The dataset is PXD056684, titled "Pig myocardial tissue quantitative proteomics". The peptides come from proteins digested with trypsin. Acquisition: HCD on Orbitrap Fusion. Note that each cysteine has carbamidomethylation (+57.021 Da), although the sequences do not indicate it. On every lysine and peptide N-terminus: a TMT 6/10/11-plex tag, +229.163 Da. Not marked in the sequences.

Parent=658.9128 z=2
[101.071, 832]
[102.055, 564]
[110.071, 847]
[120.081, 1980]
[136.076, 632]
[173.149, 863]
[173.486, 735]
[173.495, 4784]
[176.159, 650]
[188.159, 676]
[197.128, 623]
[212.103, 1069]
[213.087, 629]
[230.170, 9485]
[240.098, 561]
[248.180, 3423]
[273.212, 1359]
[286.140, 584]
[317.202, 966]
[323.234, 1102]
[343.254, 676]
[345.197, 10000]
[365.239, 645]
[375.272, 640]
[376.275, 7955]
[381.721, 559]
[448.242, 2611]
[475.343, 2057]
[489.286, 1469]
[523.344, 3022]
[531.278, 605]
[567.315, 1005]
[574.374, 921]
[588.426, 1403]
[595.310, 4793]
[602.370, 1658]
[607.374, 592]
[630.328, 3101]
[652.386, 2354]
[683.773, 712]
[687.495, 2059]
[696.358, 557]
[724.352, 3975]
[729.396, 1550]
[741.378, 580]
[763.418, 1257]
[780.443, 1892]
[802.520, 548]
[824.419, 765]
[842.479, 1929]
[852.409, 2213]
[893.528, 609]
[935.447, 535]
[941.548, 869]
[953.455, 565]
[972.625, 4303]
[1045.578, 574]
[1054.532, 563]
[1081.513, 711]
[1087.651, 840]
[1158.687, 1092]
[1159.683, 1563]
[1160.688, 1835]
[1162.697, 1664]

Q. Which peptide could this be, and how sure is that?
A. N[Deamidated]GLDVLVK
Confidence in the match: almost certain

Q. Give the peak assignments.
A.
- y1+, 376.275
- y2+, 475.343
- y3+, 588.426
- y4+, 687.495
- y5+, 802.520
- y7+, 972.625
- b1+, 345.197
- b4+, 630.328
- b5+, 729.396
- b6+, 842.479
- b7+, 941.548
- a1+, 317.202
- int GLD, 286.140
- cleaved tag, 230.170

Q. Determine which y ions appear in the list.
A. y1, y2, y3, y4, y5 and y7.

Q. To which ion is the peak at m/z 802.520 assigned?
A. Assignment for m/z 802.520: y5+, i.e. the last 5 residues (DVLVK), charge 1+.

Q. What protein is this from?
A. Mitochondrial 2-oxoglutarate/malate carrier protein (SLC25A11, F1RFX9), residues 280 to 287; it is shared, with other genes numbering 2.